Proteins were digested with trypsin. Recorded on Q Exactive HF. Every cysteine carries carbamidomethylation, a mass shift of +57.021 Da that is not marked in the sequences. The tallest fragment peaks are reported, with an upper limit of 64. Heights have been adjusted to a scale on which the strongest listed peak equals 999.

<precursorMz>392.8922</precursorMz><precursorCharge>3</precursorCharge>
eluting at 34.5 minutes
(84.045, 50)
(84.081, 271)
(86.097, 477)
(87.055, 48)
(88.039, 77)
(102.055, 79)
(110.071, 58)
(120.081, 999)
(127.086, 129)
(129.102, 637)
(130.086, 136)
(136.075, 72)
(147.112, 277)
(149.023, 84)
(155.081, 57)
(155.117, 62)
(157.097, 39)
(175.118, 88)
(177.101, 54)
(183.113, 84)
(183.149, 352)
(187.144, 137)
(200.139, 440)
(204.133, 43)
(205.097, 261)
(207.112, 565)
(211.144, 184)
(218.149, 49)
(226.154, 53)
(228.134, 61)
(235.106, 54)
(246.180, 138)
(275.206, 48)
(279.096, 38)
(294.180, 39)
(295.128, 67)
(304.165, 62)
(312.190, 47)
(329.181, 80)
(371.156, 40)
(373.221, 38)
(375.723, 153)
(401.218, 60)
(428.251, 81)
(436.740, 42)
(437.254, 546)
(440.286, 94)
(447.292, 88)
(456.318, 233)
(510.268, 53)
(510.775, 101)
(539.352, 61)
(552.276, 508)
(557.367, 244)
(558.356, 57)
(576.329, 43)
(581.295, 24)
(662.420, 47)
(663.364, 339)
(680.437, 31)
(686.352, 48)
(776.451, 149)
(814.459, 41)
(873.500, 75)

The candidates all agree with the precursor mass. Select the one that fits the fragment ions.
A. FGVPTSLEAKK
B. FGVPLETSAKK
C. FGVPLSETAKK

The peptide is FGVPLSETAKK (C).

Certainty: 99%
Peak labels: {"y1": 147.112, "y2": 275.206, "y4": 447.292, "y5": 576.329, "y6": 663.364, "y7": 776.451, "y8": 873.500, "y8++": 437.254, "b2": 205.097, "b3": 304.165, "b4": 401.218, "y1-H2O": 129.102, "y1-NH3": 130.086, "y8-H2O++": 428.251, "a2": 177.101, "a4": 373.221, "imm(E-H2O)": 84.045, "imm(K-NH3)": 84.081, "imm(L/I)": 86.097, "imm(E)": 102.055, "imm(F)": 120.081}